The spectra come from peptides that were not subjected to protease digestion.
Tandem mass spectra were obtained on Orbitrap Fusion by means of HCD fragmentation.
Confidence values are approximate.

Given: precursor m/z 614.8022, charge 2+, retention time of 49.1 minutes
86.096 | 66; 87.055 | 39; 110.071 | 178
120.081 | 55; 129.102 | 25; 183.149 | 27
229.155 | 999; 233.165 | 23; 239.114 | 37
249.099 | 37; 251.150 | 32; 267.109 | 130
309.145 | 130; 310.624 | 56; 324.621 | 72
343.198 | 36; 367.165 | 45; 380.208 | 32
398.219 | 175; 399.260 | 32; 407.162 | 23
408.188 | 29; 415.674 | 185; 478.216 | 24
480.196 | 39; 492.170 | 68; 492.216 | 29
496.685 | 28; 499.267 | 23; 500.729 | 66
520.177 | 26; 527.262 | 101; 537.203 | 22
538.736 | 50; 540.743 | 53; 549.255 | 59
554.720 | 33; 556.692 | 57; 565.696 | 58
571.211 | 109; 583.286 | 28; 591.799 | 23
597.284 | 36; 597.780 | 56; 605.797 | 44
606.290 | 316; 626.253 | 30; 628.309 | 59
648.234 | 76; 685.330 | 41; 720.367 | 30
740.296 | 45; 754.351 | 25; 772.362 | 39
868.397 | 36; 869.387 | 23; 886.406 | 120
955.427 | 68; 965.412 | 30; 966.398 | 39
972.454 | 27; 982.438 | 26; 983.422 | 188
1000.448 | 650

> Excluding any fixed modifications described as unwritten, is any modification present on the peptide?
None to report.

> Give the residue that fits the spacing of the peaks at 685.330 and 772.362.
For a gap of 87.032, the match is serine (S), with residue mass 87.032.

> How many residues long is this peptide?
11 residues long.

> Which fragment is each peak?
86.096 = immonium L/I | 87.055 = immonium N | 110.071 = immonium H | 120.081 = immonium F | 229.155 = y2 | 233.165 = a2 | 239.114 = int HE-CO | 249.099 = int HE-H2O | 251.150 = int LH | 267.109 = int HE | 343.198 = y3 | 380.208 = b3-H2O | 398.219 = b3 | 492.216 = b9-NH3^2 | 499.267 = a4 | 500.729 = b9^2 | 527.262 = b4 | 540.743 = b10-NH3^2 | 549.255 = b10^2 | 583.286 = y6-H2O | 605.797 = p-H2O^2 | 606.290 = p-NH3^2 | 628.309 = b5 | 685.330 = b6 | 754.351 = b7-H2O | 772.362 = b7 | 868.397 = b8-H2O | 869.387 = b8-NH3 | 886.406 = b8 | 972.454 = a9 | 982.438 = b9-H2O | 983.422 = b9-NH3 | 1000.448 = b9

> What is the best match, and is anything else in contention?
FLHETGSNNPL
Posterior probability: 0.99
Other possibilities: n/a